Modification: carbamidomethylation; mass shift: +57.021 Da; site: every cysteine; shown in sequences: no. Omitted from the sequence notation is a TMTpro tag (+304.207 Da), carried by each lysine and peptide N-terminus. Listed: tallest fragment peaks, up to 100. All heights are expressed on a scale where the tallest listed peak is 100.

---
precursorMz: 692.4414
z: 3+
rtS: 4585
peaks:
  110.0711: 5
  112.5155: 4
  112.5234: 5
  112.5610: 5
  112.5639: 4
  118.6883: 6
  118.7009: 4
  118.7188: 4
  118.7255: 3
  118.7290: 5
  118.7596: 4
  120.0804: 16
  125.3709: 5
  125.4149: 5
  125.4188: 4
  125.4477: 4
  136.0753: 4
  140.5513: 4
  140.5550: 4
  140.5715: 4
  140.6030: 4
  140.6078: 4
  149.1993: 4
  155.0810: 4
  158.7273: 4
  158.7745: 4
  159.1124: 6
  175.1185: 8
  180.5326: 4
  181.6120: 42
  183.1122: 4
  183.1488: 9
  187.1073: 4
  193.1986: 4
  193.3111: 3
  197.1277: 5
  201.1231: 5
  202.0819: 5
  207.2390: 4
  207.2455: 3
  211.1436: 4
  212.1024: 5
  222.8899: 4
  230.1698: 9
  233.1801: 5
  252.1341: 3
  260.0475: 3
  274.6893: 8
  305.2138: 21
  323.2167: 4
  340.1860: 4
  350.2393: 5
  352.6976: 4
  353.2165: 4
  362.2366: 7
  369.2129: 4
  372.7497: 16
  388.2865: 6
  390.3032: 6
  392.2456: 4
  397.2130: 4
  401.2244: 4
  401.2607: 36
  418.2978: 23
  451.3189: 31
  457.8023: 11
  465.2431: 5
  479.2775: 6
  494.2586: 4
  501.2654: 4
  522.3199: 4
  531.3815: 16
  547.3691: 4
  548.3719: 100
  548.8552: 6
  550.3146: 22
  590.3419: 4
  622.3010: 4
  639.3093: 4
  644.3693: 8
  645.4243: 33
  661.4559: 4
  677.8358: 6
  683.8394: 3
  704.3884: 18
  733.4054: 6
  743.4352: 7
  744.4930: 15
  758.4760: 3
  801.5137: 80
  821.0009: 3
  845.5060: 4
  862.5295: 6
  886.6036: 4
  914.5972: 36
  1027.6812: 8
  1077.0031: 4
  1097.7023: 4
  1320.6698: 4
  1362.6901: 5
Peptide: LINVGLISVSNLPK, very high
PTMs: only the fixed ones
Formula: C83[13C]14H169N19[15N]4O25
Cleavages seen: 11 of 13
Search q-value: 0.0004
Protein: Acidic leucine-rich nuclear phosphoprotein 32 family member B (ANP32B, Q92688)
Residues: 49-62
Organism: Homo sapiens
Stretches of unproven order: S8-V9, S10-N11
Peak labels: 548.3719: y2; 801.5137: b5; 914.5972: b6; 645.4243: b3; 451.3189: y1; 418.2978: b1; 305.2138: intact tag; 531.3815: b2; 744.4930: b4; 183.1488: internal LP-CO; 1027.6812: b7; 274.6893: y2²⁺; 390.3032: a1; 159.1124: internal SV-CO; 862.5295: y5; 202.0819: internal SN; 201.1231: internal IS; 187.1073: internal SV; 886.6036: a6; 183.1122: internal IS-H2O; 661.4559: y3; 845.5060: y5-NH3; 211.1436: internal LP; 821.0009: y13-NH3²⁺; 758.4760: y4-NH3

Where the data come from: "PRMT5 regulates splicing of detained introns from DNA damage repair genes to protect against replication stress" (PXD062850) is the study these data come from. The specimen is from Homo sapiens. Sample conditions: material: Merkel cell carcinoma cells. Digestion enzyme: trypsin. MS/MS on Orbitrap Eclipse, fragmentation by HCD.